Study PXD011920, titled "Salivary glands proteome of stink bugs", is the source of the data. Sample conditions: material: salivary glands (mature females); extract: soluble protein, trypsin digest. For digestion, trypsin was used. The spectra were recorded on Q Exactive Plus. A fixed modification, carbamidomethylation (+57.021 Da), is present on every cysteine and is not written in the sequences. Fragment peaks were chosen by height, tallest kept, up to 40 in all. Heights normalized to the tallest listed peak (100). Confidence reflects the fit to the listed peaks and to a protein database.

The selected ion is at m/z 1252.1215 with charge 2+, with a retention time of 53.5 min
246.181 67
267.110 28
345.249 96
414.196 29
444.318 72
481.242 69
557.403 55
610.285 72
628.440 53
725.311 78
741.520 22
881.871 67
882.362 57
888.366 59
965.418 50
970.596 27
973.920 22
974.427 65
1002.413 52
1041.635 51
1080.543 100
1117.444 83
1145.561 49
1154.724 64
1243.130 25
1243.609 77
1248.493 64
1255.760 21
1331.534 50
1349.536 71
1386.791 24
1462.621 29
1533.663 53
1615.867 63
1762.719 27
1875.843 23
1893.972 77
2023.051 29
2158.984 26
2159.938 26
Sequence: TIEHEN(deam)YNDMTLANDIALVVVK
Posterior probability: 0.99
Modified residues: deamidation on N6 | Formula: C109H175N27O38S | Mass error: -1.1 ppm | Explained intensity: 92% | Bond coverage: 17 of 21
Fragment assignments: 246.181 = y2 | 267.110 = internal-EH | 345.249 = y3 | 414.196 = internal-LAND | 444.318 = y4 | 481.242 = b4 | 557.403 = y5 | 610.285 = b5 | 628.440 = y6 | 725.311 = b6 | 741.520 = y7 | 881.871 = b15^2 | 888.366 = b7 | 965.418 = b17-NH3^2 | 970.596 = y9 | 973.920 = b17^2 | 974.427 = a8 | 1002.413 = b8 | 1041.635 = y10 | 1080.543 = y19^2 | 1117.444 = b9 | 1154.724 = y11 | 1243.130 = precursor-H2O^2 | 1243.609 = precursor-NH3^2 | 1248.493 = b10 | 1255.760 = y12 | 1331.534 = b11-H2O | 1349.536 = b11 | 1386.791 = y13 | 1462.621 = b12 | 1533.663 = b13 | 1615.867 = y15 | 1762.719 = b15 | 1875.843 = b16 | 1893.972 = y17 | 2158.984 = b19